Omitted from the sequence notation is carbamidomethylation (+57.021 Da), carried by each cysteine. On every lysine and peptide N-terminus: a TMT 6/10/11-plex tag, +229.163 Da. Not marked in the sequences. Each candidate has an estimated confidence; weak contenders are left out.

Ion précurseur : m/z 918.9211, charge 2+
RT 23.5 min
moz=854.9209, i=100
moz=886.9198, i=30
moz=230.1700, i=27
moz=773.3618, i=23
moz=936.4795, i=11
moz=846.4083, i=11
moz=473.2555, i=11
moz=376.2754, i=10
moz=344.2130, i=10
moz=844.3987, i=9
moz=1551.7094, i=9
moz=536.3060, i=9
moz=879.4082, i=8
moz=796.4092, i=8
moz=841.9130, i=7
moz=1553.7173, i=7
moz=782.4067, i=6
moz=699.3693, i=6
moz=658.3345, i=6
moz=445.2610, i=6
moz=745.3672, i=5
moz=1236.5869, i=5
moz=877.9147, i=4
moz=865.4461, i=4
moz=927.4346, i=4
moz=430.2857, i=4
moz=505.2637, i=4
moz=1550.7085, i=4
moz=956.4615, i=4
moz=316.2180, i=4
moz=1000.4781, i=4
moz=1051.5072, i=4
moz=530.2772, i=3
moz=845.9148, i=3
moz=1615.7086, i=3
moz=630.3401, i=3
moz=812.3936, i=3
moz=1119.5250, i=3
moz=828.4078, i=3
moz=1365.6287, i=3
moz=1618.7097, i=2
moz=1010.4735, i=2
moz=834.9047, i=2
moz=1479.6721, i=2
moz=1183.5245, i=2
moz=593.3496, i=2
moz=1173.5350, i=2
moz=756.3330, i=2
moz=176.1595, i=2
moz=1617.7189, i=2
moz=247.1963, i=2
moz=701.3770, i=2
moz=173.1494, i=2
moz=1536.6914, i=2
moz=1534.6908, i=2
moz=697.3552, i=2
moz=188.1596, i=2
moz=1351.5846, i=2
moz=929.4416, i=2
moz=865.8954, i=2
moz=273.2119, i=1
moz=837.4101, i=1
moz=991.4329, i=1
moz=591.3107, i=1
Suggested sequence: NEGQDAM(ox)M(ox)YCK, secure, 99%
Mods: oxidation on M7 and oxidation on M8; Formula: C69[13C]8H123N17[15N]2O26S3; Calculated mass: 1835.8258 Da; Error: +1.0 ppm; Bond coverage: 10 of 10; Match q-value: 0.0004; Organism: Rattus norvegicus; Precursor neutral mass: 1835.828 Da; Order not fixed by the main ion series: none
What each peak is: 886.9198 is precursor-CH4SO++, 230.1700 is intact tag, 773.3618 is b5+, 846.4083 is y4+, 473.2555 is b2+, 376.2754 is y1+, 344.2130 is b1+, 844.3987 is b6+, 536.3060 is y2+, 782.4067 is y4-CH4SO+, 699.3693 is y3+, 658.3345 is b4+, 445.2610 is a2+, 745.3672 is a5+, 927.4346 is b7-CH4SO+, 316.2180 is a1+, 1000.4781 is y6-CH4SO+, 530.2772 is b3+, 630.3401 is a4+, 756.3330 is b5-NH3+, 929.4416 is y5-CH4SO+, 991.4329 is b7+

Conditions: The sample was obtained from Rattus norvegicus. Cleavage enzyme: trypsin. The fragmentation method was HCD, and the measurements were made on Q Exactive.